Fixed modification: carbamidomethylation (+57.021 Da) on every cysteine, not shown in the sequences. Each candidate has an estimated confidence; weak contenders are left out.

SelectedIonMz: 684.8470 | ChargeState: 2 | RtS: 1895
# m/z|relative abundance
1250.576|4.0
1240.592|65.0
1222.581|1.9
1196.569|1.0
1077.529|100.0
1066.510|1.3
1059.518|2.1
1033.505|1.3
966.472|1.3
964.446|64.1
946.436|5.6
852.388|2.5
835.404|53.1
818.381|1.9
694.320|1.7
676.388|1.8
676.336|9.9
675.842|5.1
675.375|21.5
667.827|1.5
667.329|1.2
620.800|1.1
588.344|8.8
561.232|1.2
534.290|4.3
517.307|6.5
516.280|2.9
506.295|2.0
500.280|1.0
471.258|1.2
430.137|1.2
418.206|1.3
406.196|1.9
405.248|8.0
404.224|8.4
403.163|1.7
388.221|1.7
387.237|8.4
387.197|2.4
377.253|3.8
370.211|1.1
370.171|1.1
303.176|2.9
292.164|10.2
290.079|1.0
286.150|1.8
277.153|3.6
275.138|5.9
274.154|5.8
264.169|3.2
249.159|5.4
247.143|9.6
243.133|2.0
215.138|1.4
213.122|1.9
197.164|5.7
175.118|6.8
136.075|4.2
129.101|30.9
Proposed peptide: KYLECSALTQR
Conf.: high
Other contenders: nothing close
Mods: only the fixed ones
Elemental formula: C58H97N17O19S
Monoisotopic mass: 1367.6867 Da
Precursor mass error: -5.3 ppm
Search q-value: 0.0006
Neutral mass: 1367.679 Da
Specificity: one end was not made by the enzyme
Fragment assignments: {"136.075": "immonium Y", "175.118": "y1", "215.138": "internal LT", "243.133": "internal LE", "249.159": "internal YL-CO", "264.169": "a2", "274.154": "b2-H2O", "275.138": "b2-NH3", "277.153": "internal YL", "286.150": "y2-NH3", "290.079": "internal EC", "292.164": "b2", "303.176": "y2", "377.253": "a3", "387.197": "y3-NH3", "387.237": "b3-H2O", "388.221": "b3-NH3", "403.163": "internal LEC", "404.224": "y3", "405.248": "b3", "406.196": "internal YLE", "418.206": "y7 2+", "500.280": "y4-NH3", "506.295": "a4", "516.280": "b4-H2O", "517.307": "y4", "534.290": "b4", "588.344": "y5", "620.800": "y10 2+", "675.375": "y6", "675.842": "precursor-H2O 2+", "676.336": "precursor-NH3 2+", "694.320": "b5", "818.381": "y7-NH3", "835.404": "y7", "852.388": "b7", "946.436": "y8-H2O", "964.446": "y8", "1059.518": "y9-H2O", "1066.510": "b9", "1077.529": "y9", "1222.581": "y10-H2O", "1240.592": "y10"}

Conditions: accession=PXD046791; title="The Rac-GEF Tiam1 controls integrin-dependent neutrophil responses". Species: Mus musculus. Conditions of this sample: material: neutrophils; treatment: fMLP; bait GST-Rac1-G15A; extract: GST-Rac1-G15A pull-down, high-pH reversed-phase fractions. Protease for the digest: trypsin. Fragmentation: HCD; instrument: Orbitrap Fusion Lumos.